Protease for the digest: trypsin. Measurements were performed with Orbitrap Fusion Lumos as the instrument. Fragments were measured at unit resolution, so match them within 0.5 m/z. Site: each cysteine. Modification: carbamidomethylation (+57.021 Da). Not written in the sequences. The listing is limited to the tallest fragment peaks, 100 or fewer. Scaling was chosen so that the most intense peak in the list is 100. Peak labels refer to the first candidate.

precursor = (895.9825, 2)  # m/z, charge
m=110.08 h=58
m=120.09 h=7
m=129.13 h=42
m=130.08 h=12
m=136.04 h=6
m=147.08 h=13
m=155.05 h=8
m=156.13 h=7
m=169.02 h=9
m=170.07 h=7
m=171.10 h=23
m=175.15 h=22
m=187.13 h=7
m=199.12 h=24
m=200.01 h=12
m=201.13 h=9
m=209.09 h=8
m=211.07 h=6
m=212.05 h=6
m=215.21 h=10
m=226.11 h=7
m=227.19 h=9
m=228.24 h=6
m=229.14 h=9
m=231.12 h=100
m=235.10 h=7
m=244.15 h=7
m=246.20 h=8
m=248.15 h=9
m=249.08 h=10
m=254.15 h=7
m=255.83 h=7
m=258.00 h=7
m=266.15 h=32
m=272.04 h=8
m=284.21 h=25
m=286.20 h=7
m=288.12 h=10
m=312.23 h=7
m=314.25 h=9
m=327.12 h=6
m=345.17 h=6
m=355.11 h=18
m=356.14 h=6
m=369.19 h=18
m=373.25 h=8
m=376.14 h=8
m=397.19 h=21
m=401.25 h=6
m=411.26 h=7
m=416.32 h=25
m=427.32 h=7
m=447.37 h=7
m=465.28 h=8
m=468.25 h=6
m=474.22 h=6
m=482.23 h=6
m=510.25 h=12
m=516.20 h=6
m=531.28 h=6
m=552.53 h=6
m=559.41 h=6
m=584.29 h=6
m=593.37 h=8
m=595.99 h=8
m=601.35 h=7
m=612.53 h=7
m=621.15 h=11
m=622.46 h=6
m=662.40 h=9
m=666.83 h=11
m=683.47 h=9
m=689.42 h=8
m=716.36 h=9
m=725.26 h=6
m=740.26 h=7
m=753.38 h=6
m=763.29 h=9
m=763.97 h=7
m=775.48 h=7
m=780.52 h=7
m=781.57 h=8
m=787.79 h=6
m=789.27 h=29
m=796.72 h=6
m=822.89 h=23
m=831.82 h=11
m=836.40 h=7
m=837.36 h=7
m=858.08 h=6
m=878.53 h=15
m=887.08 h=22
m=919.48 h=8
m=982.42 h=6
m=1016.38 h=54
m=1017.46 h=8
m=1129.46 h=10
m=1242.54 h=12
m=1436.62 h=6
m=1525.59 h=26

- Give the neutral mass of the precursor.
  (m/z − 1.00728) × 2 = 1789.950 Da.

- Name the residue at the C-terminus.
  Arginine, symbol R.

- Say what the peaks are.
  y1 +R	175.15
y2 +L	288.12
y3 +K	416.32
y7	919.48
y8 +P	1016.38
y13	1525.59
y13²⁺	763.29
y14²⁺ +H	831.82
b2 +KH	266.15
b7	775.48
b2-H2O	248.15
b2-NH3	249.08
b3-H2O	345.17
b9-H2O	982.42
y5 or b6	662.40
y9 or b10	1129.46
y10 or b11-H2O	1242.54
p-H2O²⁺	887.08
H immonium	110.08
y8+i	1017.46

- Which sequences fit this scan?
  1. KHPADILPQEMDKLR, 99%

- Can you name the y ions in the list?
  y1, y2, y3, y7, y8, y13 and y14.

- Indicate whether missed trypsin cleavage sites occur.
  Yes; the enzyme missed 2, after K1 and K13.

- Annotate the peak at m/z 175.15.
  Ion: y1. m/z: 175.15. Corresponds to the last residue (R), charge 1+.